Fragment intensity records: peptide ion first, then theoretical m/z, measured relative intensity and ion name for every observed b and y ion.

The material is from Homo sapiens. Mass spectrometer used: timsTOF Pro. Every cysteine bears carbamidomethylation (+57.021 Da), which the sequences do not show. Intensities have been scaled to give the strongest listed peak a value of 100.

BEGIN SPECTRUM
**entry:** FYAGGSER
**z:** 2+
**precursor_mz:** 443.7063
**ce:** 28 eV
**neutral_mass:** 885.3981
m/z (Th)	Relative intensity	Ion
304.162	39	y(2)
311.139	35	b(2)
439.198	22	b(4)
448.215	33	y(4)
505.237	31	y(5)
576.274	44	y(6)
739.337	100	y(7)
END SPECTRUM

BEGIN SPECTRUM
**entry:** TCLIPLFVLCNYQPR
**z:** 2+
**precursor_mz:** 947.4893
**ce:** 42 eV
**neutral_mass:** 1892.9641
m/z (Th)	Relative intensity	Ion
375.170	100	b(3)
400.230	46	y(3)
488.254	54	b(4)
585.307	63	b(5)
837.367	47	y(6)
944.527	36	b(8)
1309.672	56	y(10)
1406.725	58	y(11)
END SPECTRUM

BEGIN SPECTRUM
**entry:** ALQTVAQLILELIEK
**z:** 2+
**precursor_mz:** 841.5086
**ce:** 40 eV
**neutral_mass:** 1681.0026
m/z (Th)	Relative intensity	Ion
313.187	58	b(3)
414.235	100	b(4)
584.340	40	b(6)
631.366	11	y(5)
712.399	60	b(7)
744.450	33	y(6)
825.483	44	b(8)
857.534	28	y(7)
970.618	32	y(8)
1098.677	36	y(9)
1169.714	72	y(10)
1369.830	27	y(12)
END SPECTRUM

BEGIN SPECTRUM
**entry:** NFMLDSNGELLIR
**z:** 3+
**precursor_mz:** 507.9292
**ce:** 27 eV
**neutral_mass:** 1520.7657
m/z (Th)	Relative intensity	Ion
288.203	65	y(2)
401.287	71	y(3)
506.243	44	b(4)
508.772	73	y(9) 2+
514.371	100	y(4)
1008.409	44	b(9)
END SPECTRUM

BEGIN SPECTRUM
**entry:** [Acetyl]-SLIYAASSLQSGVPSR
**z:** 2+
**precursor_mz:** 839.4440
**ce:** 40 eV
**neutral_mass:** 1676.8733
m/z (Th)	Relative intensity	Ion
359.204	100	y(3)
515.294	32	y(5)
602.326	43	y(6)
730.384	36	y(7)
843.468	41	y(8)
930.500	35	y(9)
1017.532	19	y(10)
1088.569	25	y(11)
END SPECTRUM

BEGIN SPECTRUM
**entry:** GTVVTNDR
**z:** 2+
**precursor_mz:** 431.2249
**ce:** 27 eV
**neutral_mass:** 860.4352
m/z (Th)	Relative intensity	Ion
258.145	62	b(3)
290.146	61	y(2)
404.189	60	y(3)
505.237	61	y(4)
604.305	100	y(5)
703.373	69	y(6)
END SPECTRUM

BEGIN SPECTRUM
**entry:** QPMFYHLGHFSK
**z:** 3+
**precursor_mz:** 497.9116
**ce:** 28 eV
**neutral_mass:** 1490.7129
m/z (Th)	Relative intensity	Ion
381.213	98	y(3)
413.222	87	y(7) 2+
459.221	67	b(7) 2+
494.754	78	y(8) 2+
518.272	74	y(4)
568.288	100	y(9) 2+
575.294	67	y(5)
688.378	57	y(6)
825.437	29	y(7)
988.500	58	y(8)
END SPECTRUM

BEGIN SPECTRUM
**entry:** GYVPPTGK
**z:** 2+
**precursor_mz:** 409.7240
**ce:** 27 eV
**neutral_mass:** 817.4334
m/z (Th)	Relative intensity	Ion
305.182	46	y(3)
402.235	82	y(4)
417.213	72	b(4)
499.287	100	y(5)
598.356	39	y(6)
END SPECTRUM

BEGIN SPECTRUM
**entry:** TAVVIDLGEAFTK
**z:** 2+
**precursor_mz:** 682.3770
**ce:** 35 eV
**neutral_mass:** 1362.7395
m/z (Th)	Relative intensity	Ion
272.160	54	b(3)
371.229	80	b(4)
595.309	75	y(5)
599.340	64	b(6)
652.330	63	y(6)
712.424	27	b(7)
765.414	35	y(7)
880.441	63	y(8)
993.525	100	y(9)
1092.594	61	y(10)
1191.662	40	y(11)
END SPECTRUM

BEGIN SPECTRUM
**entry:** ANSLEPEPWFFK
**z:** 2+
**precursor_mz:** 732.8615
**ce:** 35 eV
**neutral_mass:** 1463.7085
m/z (Th)	Relative intensity	Ion
441.250	100	y(3)
724.382	51	y(5)
950.477	84	y(7)
1079.520	84	y(8)
1192.604	55	y(9)
1279.636	64	y(10)
END SPECTRUM

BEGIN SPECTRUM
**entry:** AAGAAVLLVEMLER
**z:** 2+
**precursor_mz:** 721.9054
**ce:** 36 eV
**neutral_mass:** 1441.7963
m/z (Th)	Relative intensity	Ion
271.140	62	b(4)
441.246	63	b(6)
548.286	26	y(4)
554.330	52	b(7)
677.329	42	y(5)
776.397	100	y(6)
889.481	57	y(7)
895.525	52	b(10)
1002.565	33	y(8)
1101.634	74	y(9)
1172.671	25	y(10)
1300.729	51	y(12)
END SPECTRUM

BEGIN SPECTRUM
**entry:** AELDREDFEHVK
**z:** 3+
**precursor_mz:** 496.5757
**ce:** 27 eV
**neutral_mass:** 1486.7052
m/z (Th)	Relative intensity	Ion
246.181	20	y(2)
330.179	16	y(5) 2+
383.240	21	y(3)
415.188	7	b(7) 2+
512.283	13	y(4)
530.265	21	y(8) 2+
585.299	11	b(5)
587.778	15	y(9) 2+
621.773	17	b(10) 2+
644.320	100	y(10) 2+
659.351	14	y(5)
671.307	17	b(11) 2+
708.841	51	y(11) 2+
714.342	12	b(6)
774.378	25	y(6)
829.369	10	b(7)
903.421	12	y(7)
976.437	13	b(8)
1105.480	17	b(9)
1174.549	13	y(9)
END SPECTRUM